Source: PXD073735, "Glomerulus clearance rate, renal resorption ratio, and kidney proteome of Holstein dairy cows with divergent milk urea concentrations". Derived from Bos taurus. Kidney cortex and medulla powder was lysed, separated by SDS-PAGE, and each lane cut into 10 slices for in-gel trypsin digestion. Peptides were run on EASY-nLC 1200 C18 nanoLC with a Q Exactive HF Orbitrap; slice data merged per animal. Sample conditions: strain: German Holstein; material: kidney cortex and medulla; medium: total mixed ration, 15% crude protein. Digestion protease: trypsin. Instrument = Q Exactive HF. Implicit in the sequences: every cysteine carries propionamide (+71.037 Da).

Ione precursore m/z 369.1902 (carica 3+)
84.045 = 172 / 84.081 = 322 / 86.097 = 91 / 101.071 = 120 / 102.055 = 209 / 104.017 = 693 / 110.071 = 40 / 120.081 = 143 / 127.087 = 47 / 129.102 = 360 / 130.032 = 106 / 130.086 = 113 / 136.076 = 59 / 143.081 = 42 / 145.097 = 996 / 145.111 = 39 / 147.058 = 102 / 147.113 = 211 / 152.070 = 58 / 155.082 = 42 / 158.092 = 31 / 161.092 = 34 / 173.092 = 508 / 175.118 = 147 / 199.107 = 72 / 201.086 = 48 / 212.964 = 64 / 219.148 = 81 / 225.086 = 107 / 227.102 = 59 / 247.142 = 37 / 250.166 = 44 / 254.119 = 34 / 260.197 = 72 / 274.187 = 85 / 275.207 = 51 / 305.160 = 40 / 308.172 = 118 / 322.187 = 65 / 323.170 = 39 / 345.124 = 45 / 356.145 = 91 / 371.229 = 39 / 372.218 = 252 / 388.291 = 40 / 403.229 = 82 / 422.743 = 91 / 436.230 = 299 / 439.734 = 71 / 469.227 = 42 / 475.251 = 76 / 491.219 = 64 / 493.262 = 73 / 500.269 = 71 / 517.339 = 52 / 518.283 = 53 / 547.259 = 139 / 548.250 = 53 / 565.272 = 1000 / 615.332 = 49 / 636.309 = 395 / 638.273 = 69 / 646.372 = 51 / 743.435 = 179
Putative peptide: CSTPEEIKK
Estimated probability: 90%
Calculated mass: 1104.5485 Da
Mass error: +0.2 ppm
Matched intensity: 26%
Source protein: Destrin (DSTN, Q5E9D5)
Residues: 23-31
Fragment matches: 147.113: y1+ | 275.207: y2+ | 388.291: y3+ | 517.339: y4+ | 646.372: y5+ | 743.435: y6+ | 372.218: y6++ | 422.743: y7++ | 129.102: y1-H2O+ | 130.086: y1-NH3+ | 250.166: y4-H2O++ | 345.124: b3-H2O+ | 147.058: a1+ | 84.045: E-H2O immonium | 84.081: K-NH3 immonium | 86.097: L/I immonium | 102.055: E immonium